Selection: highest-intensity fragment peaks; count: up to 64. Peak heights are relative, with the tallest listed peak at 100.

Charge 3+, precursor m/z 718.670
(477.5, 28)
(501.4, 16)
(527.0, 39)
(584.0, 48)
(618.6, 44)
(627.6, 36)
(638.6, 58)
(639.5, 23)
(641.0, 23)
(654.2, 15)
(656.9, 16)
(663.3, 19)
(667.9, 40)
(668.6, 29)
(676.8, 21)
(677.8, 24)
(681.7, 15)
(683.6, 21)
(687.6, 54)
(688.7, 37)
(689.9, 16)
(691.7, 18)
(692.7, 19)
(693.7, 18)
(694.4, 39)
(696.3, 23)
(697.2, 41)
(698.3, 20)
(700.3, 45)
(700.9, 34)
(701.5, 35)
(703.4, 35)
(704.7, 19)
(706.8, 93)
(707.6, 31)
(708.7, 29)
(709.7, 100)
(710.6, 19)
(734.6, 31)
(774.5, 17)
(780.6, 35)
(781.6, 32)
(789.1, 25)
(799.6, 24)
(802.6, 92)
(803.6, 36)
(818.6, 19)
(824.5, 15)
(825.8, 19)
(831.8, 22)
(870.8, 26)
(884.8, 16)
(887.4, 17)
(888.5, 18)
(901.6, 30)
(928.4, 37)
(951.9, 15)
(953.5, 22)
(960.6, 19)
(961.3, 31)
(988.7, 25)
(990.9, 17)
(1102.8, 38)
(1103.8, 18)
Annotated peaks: 477.5 is b8++ | 501.4 is y4+ | 527.0 is b9++ | 584.0 is b10++ | 627.6 is b11++ | 687.6 is y5+ | 734.6 is y12++ or b13++ | 802.6 is y6+ | 803.6 is y6+ iso1 | 824.5 is b7+ | 831.8 is y14++ | 884.8 is b15++ | 901.6 is y7+ | 953.5 is b8+ | 960.6 is y16++ | 988.7 is y8+ | 990.9 is b17++ | 1102.8 is y9+ | 1103.8 is y9+ iso1
Assignment: SFEEHGHEVNSVDWNLVR, 0.99
Modifications: none
Elemental formula: C94H136N28O31
Calculated monoisotopic mass: 2152.9926 Da
Matched intensity: 31%
Precursor neutral mass: 2152.988 Da

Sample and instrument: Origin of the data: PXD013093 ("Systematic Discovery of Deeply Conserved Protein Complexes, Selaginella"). The sample was prepared from Selaginella moellendorffii. The sample: run type: fraction series; material: green tissue; extract: native protein extract, size exclusion chromatography; fraction: SEC fraction 26. The peptides come from proteins digested with trypsin. Instrument used: Orbitrap Fusion Lumos. Expect fragment mass errors of up to 0.5 m/z.